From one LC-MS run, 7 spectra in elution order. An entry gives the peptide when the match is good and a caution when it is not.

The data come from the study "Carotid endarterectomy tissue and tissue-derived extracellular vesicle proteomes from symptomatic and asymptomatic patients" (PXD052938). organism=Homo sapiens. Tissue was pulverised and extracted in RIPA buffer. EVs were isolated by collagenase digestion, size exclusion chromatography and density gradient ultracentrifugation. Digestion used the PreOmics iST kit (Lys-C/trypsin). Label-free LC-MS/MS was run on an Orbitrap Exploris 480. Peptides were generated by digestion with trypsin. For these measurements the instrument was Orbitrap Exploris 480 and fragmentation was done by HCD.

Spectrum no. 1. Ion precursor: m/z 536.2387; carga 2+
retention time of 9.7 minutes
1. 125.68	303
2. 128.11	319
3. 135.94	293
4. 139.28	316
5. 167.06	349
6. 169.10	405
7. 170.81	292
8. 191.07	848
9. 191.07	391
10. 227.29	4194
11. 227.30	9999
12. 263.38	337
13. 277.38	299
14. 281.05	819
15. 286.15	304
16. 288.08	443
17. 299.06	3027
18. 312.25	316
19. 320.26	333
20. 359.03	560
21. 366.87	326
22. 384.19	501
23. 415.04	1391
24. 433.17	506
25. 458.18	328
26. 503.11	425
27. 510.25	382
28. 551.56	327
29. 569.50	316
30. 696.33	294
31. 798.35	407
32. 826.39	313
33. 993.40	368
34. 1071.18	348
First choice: APNTPASGANGD (prob. 0.90)
Specificity: one end was not made by the enzyme
Residues the ladder does not order: A1-P2, N3-T4, P5-S7, A9-N10, G11-D12
Identified fragments: 191.07: y2, 433.17: y5, 169.10: b2, 384.19: b4, 696.33: b8, 288.08: y3-NH3

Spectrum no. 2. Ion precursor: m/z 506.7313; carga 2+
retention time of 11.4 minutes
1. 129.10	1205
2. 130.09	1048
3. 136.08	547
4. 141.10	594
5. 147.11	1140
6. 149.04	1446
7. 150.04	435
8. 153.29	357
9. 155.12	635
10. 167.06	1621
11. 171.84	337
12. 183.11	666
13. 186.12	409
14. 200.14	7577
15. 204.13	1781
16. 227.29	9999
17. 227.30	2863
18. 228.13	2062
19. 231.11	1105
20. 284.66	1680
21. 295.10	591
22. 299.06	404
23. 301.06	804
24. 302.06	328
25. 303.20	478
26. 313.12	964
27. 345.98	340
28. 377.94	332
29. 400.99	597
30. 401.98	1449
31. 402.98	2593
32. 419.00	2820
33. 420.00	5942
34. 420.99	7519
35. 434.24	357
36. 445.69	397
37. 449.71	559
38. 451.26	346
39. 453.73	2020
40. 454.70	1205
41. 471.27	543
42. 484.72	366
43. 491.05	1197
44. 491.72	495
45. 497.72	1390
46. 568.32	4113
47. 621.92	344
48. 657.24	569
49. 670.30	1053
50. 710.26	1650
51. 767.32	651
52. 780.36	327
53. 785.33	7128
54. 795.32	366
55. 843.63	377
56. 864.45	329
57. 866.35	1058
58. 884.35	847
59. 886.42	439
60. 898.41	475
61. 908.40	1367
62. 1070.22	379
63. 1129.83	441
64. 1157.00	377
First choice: NIDSEEVGK and a sodium ion in place of a proton (+21.982 Da), position not fixed by the fragments (prob. 0.90)
Identified fragments: 147.11: y1, 204.13: y2, 303.20: y3, 670.30: y6, 785.33: y7, 898.41: y8, 449.71: y8++, 228.13: b2, 710.26: b6, 866.35: b8, 129.10: y1-H2O, 130.09: y1-NH3, 186.12: y2-H2O, 767.32: y7-H2O, 200.14: a2, 497.72: prec-H2O++

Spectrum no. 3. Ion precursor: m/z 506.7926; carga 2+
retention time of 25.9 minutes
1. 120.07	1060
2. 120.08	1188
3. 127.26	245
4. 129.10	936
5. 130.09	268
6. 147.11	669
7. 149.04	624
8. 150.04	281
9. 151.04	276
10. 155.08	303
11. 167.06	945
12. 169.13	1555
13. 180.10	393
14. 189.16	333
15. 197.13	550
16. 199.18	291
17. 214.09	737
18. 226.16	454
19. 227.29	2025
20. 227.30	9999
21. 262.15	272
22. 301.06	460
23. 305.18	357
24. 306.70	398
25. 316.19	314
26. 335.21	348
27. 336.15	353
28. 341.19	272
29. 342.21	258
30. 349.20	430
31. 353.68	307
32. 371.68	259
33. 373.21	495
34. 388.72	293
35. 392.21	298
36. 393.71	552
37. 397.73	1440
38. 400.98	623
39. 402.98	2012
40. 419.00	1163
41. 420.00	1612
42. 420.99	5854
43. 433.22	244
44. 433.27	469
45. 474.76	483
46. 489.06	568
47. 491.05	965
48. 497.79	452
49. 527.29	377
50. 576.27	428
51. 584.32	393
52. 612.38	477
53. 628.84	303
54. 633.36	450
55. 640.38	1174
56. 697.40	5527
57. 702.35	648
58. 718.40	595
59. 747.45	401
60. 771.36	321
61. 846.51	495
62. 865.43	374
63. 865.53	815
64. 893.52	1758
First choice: LREQLGPVT (prob. 0.95)
Specificity: one end was not made by the enzyme
Residues the ladder does not order: L1-Q4
Identified fragments: 120.07: y1, 316.19: y3, 373.21: y4, 527.29: b4, 640.38: b5, 697.40: b6, 349.20: b6++, 397.73: b7++, 893.52: b8, 388.72: b7-H2O++, 612.38: a5, 865.53: a8, 497.79: prec-H2O++

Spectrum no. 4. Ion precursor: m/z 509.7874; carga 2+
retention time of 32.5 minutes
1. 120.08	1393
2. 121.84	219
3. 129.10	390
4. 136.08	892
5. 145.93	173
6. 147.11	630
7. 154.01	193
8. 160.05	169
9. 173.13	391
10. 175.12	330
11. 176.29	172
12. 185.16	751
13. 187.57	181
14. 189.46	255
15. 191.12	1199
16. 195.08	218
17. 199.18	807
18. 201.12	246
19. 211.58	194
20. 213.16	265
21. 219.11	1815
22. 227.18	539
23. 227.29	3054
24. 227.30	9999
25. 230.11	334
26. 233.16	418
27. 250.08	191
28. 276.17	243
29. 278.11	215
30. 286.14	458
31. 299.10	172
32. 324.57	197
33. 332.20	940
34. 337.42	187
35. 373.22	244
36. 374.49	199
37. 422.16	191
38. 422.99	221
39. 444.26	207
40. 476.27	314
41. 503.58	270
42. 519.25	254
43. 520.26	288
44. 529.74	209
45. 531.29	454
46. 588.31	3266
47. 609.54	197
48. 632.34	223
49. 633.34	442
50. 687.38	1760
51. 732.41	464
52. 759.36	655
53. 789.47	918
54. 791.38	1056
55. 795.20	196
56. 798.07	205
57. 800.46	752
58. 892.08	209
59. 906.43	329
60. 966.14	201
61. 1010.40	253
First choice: AFLVGSATPR (prob. 0.99)
Specificity: one end was not made by the enzyme
Residues the ladder does not order: A1-F2, T8-P9
Identified fragments: 175.12: y1, 373.22: y3, 444.26: y4, 531.29: y5, 588.31: y6, 687.38: y7, 800.46: y8, 219.11: b2, 332.20: b3, 191.12: a2, 120.08: immonium F

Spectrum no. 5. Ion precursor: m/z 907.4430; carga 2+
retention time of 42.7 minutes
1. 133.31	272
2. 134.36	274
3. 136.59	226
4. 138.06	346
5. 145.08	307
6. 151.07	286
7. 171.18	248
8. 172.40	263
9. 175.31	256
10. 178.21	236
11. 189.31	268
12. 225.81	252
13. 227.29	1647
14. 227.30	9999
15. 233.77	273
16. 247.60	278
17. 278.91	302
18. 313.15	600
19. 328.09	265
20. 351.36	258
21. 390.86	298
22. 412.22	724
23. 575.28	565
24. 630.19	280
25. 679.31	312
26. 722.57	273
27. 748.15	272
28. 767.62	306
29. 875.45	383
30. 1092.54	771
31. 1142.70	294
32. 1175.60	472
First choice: PSQVYFGGTVVGEQAM(ox)K (prob. 0.90)
Residues the ladder does not order: P1-Q3, G7-V11, G12-K17
Identified fragments: 679.31: y6, 1092.54: y11, 313.15: b3, 412.22: b4, 575.28: b5, 1175.60: y12-CH4SO, 875.45: prec-CH4SO++

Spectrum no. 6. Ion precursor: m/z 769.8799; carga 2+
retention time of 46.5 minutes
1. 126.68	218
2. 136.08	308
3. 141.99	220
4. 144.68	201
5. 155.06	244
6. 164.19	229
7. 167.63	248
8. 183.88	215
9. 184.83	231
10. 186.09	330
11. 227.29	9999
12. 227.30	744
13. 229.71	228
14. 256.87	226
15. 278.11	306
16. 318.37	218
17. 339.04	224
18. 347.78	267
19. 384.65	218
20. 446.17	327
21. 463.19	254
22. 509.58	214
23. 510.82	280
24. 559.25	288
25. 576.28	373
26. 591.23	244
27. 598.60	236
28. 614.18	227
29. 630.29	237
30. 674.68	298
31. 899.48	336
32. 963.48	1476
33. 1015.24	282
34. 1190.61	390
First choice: ANYNLPIM(ox)VTDSGK (prob. 0.70); else ANYNLP(ox)IMVTDSGK (prob. 0.10)
Positional isomers that this scan does not fully resolve.
Identified fragments for the leading candidate: 963.48: y9, 1190.61: y11, 186.09: b2, 463.19: b4, 576.28: b5, 899.48: y9-CH4SO, 446.17: b4-NH3, 559.25: b5-NH3, 136.08: immonium Y

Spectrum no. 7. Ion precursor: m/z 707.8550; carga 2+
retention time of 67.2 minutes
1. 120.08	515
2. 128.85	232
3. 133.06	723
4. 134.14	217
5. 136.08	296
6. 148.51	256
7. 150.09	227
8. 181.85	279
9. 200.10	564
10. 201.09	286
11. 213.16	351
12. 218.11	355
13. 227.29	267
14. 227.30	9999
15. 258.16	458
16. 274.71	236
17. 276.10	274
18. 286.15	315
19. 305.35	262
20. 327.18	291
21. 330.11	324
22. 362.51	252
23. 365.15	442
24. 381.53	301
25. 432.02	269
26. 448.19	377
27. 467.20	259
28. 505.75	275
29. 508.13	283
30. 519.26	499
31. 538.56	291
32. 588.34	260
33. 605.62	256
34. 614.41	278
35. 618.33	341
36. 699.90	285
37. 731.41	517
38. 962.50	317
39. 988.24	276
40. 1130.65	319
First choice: LVYQNIFTAM(ox)QA (prob. 0.90)
Specificity: one end was not made by the enzyme
Residues the ladder does not order: L1-V2, Y3-N5, F7-A9, Q11-A12
Identified fragments: 218.11: y2, 365.15: y3, 213.16: b2, 618.33: b5, 731.41: b6, 200.10: y2-H2O, 201.09: y2-NH3, 962.50: b8-NH3, 120.08: immonium F, 136.08: immonium Y